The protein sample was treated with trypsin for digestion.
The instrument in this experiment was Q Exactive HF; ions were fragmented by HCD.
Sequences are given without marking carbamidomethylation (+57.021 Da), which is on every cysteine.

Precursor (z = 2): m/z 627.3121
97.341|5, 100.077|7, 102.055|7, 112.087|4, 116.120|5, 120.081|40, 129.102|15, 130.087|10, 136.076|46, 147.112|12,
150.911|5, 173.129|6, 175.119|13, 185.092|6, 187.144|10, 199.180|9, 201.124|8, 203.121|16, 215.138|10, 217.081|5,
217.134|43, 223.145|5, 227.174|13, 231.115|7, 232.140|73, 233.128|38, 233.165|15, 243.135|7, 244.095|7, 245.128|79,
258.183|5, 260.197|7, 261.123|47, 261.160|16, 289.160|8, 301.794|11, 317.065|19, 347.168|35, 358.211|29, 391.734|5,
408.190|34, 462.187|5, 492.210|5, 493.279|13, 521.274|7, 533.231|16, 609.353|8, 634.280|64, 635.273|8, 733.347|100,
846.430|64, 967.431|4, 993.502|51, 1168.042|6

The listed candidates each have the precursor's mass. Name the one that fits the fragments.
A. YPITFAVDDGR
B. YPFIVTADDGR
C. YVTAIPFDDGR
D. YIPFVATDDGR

The peptide is YPFIVTADDGR (B). Matched b and y ion counts: 6 for A, 11 for B, 4 for C and 7 for D.

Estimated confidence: firm, 99%
Fragment assignments:
733.347 → y7
245.128 → PF internal
232.140 → y2
846.430 → y8
634.280 → y6
993.502 → y9
261.123 → b2
136.076 → immonium Y
217.134 → PF-CO internal
120.081 → immonium F
233.128 → a2
347.168 → y3
408.190 → b3
358.211 → PFI internal
261.160 → FI internal
533.231 → y5
233.165 → FI-CO internal
175.119 → y1
493.279 → a4
201.124 → VT internal
521.274 → b4
173.129 → VT-CO internal
112.087 → immonium R-NH3